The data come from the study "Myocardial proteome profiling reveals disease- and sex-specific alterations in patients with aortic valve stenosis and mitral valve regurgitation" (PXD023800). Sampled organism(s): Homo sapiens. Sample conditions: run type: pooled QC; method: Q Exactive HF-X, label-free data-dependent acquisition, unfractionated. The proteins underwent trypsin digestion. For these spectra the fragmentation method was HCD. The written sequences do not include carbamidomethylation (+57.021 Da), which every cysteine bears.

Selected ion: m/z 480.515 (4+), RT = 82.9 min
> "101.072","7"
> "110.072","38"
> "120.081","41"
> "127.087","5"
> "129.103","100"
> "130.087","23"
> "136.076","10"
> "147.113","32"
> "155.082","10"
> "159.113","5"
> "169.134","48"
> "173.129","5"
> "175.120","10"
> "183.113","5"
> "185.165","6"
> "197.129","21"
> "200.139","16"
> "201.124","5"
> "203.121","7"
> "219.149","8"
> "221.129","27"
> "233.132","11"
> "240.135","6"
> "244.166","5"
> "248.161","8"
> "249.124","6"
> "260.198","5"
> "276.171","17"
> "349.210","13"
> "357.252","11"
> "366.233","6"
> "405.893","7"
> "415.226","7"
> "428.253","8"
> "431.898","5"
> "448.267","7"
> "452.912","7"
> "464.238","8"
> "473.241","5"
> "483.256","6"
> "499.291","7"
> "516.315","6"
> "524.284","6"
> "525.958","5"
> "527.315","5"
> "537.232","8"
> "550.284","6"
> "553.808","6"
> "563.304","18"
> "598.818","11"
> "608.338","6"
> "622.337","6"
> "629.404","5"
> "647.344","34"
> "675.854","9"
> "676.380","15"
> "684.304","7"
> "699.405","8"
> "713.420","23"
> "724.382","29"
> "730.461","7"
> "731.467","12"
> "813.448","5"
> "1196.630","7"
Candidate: PVFKPGPPTNAHIVDTTK
Confidence: 0.99
Matched intensity: 63%; Bonds covered: 13 of 17; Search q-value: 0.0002; Source protein: Titin (TTN, Q8WZ42); Residues: 24843-24860; Taxon: Homo sapiens; Neutral mass: 1918.031 Da
What each peak is:
147.113 y1
248.161 y2
349.210 y3
464.238 y4
563.304 y5
813.448 y7
1196.630 y11
598.818 y11 2+
647.344 y12 2+
431.898 y12 3+
675.854 y13 2+
724.382 y14 2+
483.256 y14 3+
525.958 y15 3+
197.129 b2
553.808 b11 2+
622.337 b12 2+
415.226 b12 3+
524.284 b15 3+
129.103 y1-H2O
130.087 y1-NH3
276.171 b5-H2O 2+
169.134 a2
127.087 internal PG-CO
155.082 internal PG
110.072 Imm-H
120.081 Imm-F